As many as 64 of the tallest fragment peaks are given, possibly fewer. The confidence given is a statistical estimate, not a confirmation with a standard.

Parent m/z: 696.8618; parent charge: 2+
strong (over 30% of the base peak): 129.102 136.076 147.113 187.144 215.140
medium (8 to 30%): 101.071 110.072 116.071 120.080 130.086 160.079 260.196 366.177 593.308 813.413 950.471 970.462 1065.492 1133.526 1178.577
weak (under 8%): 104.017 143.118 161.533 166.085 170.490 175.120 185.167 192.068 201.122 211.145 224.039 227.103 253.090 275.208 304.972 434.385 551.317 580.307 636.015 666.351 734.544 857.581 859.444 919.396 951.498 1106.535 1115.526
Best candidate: TLLDHFDQYIK
Confidence: 99%
Other contenders: -
Molecular formula: C65H97N15O19; Calculated mass: 1391.7085 Da; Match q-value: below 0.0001; Protein match: Lon protease 1 (lon1, P37945); Position in protein: 131-141; Observed mass: 1391.709 Da
Fragment assignments: {"y1": 147.11, "y2": 260.20, "y4": 551.32, "y5": 666.35, "y6": 813.41, "y7": 950.47, "y8": 1065.49, "y9": 1178.58, "b2": 215.14, "b5": 580.31, "b8": 970.46, "b9": 1133.53, "y1-H2O": 129.10, "y1-NH3": 130.09, "b9-H2O": 1115.53, "a2": 187.14, "internal DH": 253.09, "internal LDH": 366.18, "Q immonium": 101.07, "H immonium": 110.07, "F immonium": 120.08, "Y immonium": 136.08}

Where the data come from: organism=Bacillus subtilis subsp. subtilis str. 168. Recorded for this sample: strain: 168. Proteolysis was carried out with trypsin. The experiment used Q Exactive as its mass spectrometer.